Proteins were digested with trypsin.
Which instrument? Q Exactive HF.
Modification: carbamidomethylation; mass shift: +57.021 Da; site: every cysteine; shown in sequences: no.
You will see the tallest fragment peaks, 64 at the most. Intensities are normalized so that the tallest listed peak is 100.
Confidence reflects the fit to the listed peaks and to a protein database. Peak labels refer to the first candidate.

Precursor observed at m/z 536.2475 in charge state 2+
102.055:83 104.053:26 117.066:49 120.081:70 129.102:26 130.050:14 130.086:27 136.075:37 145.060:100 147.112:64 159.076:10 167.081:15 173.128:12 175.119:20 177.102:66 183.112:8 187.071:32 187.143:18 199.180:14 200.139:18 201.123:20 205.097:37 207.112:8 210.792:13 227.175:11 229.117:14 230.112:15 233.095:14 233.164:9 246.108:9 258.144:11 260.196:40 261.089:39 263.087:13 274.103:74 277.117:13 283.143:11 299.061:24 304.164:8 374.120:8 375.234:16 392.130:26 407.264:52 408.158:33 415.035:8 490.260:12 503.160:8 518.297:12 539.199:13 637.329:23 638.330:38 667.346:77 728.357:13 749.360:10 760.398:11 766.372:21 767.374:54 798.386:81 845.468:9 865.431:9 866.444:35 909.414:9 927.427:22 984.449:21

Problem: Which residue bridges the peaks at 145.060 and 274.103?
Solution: A residue mass of 129.043, that of glutamate (E), matches the observed gap of 129.043.

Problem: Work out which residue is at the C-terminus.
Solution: Lysine, symbol K.

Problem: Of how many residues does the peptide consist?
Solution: 9 residues in total.

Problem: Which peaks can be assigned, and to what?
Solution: 147.112 y1, 260.196 y2, 407.264 y3, 667.346 y5, 798.386 y6, 927.427 y7, 984.449 y8, 145.060 b2, 274.103 b3, 129.102 y1-H2O, 130.086 y1-NH3, 518.297 y4-H2O, 909.414 y7-H2O, 117.066 a2, 246.108 a3, 159.076 internal-GE-CO, 187.071 internal-GE, 233.095 internal-EM-CO, 261.089 internal-EM, 263.087 internal-MM, 277.117 internal-EF, 374.120 internal-EMM-H2O, 392.130 internal-EMM, 408.158 internal-MEF, 539.199 internal-MMEF, 102.055 imm E, 104.053 imm M, 120.081 imm F

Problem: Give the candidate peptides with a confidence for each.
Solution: SGEMMEFLK [secure, 99%]
Probably co-isolated: GFVEFDVTR (2+, m/z 535.27): 175.119 y1, 205.097 b2, 304.164 b3, 375.234 y3, 490.260 y4, 637.329 y5, 766.372 y6